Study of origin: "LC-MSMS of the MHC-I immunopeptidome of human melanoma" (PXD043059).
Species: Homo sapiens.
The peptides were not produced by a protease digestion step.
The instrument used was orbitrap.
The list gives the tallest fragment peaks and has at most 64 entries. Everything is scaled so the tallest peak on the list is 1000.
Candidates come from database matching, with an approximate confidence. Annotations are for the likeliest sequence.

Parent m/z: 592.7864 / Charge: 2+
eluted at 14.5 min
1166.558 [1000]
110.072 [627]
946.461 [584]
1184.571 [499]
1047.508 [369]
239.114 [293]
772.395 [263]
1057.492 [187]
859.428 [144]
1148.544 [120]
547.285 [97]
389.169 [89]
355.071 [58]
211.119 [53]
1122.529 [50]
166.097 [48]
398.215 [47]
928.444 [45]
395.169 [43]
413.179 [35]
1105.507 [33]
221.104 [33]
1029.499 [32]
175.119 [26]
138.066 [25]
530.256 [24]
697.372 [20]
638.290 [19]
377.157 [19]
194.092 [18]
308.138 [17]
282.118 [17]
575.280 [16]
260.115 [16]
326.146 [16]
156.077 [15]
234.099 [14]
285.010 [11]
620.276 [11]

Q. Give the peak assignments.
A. H immonium = 110.072; y1 = 175.119; a2 = 211.119; b2-H2O = 221.104; b2 = 239.114; b3-H2O = 308.138; b3 = 326.146; b4-H2O = 395.169; b4 = 413.179; y5-NH3 = 530.256; y5 = 547.285; b6-H2O = 620.276; b6 = 638.290; y7 = 772.395; y8 = 859.428; y9-H2O = 928.444; y9 = 946.461; y10-H2O = 1029.499; y10 = 1047.508; p = 1184.571

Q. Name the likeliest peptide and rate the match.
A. HTSSPQPSTSR
ID confidence: 99%

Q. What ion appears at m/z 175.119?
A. m/z 175.119 is due to y1, that is, the last residue (R), charge 1+.

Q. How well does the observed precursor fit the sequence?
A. From the calculated m/z, 592.7864, an error of +0.1 ppm follows.

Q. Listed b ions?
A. b2, b3, b4 and b6.